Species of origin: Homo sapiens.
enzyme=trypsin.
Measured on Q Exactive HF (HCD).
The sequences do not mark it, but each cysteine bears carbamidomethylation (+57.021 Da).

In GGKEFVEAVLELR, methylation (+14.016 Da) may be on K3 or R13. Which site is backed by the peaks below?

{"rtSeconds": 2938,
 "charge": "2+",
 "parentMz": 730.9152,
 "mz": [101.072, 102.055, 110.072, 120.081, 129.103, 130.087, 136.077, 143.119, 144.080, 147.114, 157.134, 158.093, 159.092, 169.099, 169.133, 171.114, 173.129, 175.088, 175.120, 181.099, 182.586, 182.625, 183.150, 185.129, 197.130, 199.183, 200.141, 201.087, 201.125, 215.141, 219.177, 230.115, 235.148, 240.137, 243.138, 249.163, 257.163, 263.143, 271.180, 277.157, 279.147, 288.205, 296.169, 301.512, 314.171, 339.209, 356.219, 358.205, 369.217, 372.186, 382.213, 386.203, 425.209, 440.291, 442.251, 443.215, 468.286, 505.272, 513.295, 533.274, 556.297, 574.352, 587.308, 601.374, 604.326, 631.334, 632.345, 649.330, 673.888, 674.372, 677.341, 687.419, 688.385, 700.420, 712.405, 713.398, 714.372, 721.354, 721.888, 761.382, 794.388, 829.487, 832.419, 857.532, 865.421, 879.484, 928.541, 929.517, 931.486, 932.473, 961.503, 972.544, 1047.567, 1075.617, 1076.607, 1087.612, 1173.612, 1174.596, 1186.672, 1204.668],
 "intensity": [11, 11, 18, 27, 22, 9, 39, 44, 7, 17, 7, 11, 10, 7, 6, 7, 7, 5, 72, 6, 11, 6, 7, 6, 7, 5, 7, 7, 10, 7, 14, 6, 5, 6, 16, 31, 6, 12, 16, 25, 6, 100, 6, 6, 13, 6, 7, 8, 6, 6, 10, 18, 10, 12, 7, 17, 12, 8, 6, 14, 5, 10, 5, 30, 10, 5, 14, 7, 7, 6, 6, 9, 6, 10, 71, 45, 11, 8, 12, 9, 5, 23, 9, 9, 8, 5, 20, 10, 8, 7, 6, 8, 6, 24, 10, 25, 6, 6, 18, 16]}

The modified residue is K3: GGK[Methyl]EFVEAVLELR. What is seen for y1 at 175.120, y2 at 288.205 and y9 at 1075.617 fits K3 and does not fit R13.

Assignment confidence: 90%
Annotated peaks: immonium E = 102.055 | immonium F = 120.081 | y1-NH3 = 158.093 | y1 = 175.120 | b3-NH3 = 240.137 | b3 = 257.163 | y2-NH3 = 271.180 | y2 = 288.205 | internal-LEL = 356.219 | b7-H2O 2+ = 372.186 | b4 = 386.203 | y4-NH3 = 513.295 | b5 = 533.274 | b11 2+ = 587.308 | b6 = 632.345 | y11 2+ = 673.888 | b7 = 761.382 | y7 = 829.487 | b8 = 832.419 | y8 = 928.541 | b9 = 931.486 | y9 = 1075.617 | b11 = 1173.612 | y10 = 1204.668